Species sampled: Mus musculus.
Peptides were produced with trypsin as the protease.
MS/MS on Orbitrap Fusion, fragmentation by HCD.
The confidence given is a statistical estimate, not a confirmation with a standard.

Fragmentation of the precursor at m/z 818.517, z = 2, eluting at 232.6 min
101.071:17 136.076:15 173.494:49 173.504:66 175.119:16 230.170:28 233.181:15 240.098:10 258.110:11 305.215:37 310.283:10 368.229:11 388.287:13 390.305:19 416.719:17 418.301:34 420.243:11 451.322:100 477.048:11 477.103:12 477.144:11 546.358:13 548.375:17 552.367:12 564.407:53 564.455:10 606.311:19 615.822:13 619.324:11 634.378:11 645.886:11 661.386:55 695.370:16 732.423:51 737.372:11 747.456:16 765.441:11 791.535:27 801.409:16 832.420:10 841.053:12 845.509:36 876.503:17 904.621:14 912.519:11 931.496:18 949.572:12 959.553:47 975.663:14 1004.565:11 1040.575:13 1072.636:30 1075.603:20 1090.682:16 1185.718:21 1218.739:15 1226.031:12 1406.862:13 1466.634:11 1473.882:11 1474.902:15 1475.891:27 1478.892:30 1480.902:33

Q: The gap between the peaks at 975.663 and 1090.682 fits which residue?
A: The spacing comes out at 115.019. That corresponds to aspartate (D), residue mass 115.027.

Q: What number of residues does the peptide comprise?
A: The peptide is 9 residues long.

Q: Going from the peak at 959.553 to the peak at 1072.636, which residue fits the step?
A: The two peaks differ by 113.083; this matches leucine or isoleucine (L/I), residue mass 113.084.

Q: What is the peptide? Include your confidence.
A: (tmtpro)-LQDAINILK(tmtpro) (confident, 99%)

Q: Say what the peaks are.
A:
* 101.071 = Q immonium
* 305.215 = tag ion
* 390.305 = a1
* 418.301 = b1
* 451.322 = y1
* 546.358 = b2
* 564.407 = y2
* 661.386 = b3
* 732.423 = b4
* 791.535 = y4
* 845.509 = b5
* 904.621 = y5
* 959.553 = b6
* 975.663 = y6
* 1072.636 = b7
* 1090.682 = y7
* 1185.718 = b8
* 1218.739 = y8